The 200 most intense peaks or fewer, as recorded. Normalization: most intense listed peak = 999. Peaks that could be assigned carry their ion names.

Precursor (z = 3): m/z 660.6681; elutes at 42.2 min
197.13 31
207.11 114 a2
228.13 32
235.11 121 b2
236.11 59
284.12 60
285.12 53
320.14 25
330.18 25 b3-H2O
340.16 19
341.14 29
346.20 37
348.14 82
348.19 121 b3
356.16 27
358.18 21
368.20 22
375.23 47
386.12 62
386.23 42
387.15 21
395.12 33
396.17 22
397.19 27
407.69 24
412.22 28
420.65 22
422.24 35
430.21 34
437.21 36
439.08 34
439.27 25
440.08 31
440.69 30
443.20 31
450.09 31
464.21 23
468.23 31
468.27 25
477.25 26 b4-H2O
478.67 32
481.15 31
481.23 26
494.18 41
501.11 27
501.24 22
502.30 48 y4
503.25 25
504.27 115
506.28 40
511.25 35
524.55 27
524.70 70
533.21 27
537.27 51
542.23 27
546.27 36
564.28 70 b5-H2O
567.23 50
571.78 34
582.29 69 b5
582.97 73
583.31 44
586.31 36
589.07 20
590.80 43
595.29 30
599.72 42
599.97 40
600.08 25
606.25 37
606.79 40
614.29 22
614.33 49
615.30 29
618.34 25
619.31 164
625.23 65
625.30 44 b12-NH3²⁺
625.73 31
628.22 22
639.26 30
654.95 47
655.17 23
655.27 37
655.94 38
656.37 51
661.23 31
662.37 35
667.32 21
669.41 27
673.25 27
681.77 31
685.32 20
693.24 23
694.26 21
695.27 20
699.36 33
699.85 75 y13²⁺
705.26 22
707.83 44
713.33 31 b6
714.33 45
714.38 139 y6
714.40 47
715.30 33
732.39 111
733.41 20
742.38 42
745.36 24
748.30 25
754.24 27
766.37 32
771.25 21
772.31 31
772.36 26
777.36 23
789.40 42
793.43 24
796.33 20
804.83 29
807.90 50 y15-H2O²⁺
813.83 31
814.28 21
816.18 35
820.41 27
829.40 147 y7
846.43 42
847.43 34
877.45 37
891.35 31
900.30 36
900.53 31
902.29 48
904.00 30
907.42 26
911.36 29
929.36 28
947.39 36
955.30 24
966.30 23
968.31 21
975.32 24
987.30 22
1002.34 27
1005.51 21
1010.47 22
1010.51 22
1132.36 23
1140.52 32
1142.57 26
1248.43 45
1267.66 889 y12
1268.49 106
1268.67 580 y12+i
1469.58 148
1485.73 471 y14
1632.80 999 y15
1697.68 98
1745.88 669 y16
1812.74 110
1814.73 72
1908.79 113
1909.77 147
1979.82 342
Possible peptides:
* SFLFSMPVGGKDPDDVLR (prob. 0.90)
Molecular formula: C89H138N22O27S
Matched intensity: 44%
Bond coverage: 8 of 17
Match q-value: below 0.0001
Protein match: DNA primase (dnaG, A0A0H3CCD7)
Residues: 337-354

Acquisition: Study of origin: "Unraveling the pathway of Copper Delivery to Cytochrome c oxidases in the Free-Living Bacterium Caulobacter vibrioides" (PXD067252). The sample was prepared from Caulobacter vibrioides NA1000. Sample conditions: strain: NA1000; material: whole cells. Proteolysis: trypsin. The mass spectrometer was timsTOF Pro.